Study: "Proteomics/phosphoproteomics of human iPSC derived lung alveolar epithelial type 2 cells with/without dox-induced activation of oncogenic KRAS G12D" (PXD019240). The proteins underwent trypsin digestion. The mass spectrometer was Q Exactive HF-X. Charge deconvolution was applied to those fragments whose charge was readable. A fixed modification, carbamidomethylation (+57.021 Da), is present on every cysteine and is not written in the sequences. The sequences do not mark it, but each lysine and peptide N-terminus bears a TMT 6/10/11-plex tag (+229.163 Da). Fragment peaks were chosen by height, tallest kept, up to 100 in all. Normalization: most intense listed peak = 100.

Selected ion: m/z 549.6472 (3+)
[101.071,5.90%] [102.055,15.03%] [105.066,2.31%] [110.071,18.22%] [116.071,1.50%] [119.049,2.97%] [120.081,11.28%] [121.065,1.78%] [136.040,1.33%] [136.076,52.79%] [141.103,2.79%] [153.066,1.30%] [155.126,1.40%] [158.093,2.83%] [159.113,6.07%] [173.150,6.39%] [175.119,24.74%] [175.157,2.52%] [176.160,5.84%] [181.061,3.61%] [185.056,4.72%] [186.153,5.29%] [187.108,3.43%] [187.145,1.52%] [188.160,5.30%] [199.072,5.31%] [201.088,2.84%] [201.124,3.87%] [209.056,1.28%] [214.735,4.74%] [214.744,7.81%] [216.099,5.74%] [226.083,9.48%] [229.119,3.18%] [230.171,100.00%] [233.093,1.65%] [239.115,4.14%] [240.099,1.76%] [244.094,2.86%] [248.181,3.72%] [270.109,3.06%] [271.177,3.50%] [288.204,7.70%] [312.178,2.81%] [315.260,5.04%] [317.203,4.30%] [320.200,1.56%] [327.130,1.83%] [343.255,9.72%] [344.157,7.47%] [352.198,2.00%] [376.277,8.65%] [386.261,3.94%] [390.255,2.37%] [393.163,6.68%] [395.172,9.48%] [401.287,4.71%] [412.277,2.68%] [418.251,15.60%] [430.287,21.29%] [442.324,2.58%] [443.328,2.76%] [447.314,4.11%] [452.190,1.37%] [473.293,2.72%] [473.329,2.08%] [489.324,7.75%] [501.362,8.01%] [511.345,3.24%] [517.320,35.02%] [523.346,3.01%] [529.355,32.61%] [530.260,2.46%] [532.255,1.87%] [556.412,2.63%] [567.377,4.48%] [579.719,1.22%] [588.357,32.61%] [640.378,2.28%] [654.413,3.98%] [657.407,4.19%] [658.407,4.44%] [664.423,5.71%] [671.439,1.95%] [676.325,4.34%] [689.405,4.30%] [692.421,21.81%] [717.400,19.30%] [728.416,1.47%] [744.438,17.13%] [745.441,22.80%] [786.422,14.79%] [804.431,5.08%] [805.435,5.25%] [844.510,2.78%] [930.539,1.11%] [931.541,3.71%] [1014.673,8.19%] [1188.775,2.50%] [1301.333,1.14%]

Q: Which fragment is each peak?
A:
y(1) 175.119
y(2) 288.204
y(3) 401.287
y(5) 657.407
y(6) 744.438
y(8) 930.539
b(1) 317.203
b(2) 418.251
b(3) 517.320
b(4) 588.357
b(5) 717.400
b(6) 804.431
y(1)-NH3 158.093
y(2)-NH3 271.177
y(5)-NH3 640.378
b(6)-H2O 786.422
a(2) 390.255
a(3) 489.324
a(5) 689.405
SQQ internal 344.157
immonium Q 101.071
immonium E 102.055
tag ion 230.171
b(6) 13C 805.435

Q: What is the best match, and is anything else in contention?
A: STVAESVSQQILR, probability 99%

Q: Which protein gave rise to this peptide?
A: Active regulator of SIRT1 (RPS19BP1, Q86WX3), residues 84 to 96.

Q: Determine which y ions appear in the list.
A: y1, y2, y3, y5, y6 and y8.

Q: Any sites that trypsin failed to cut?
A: No missed cleavages.

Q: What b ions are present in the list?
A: b1, b2, b3, b4, b5 and b6.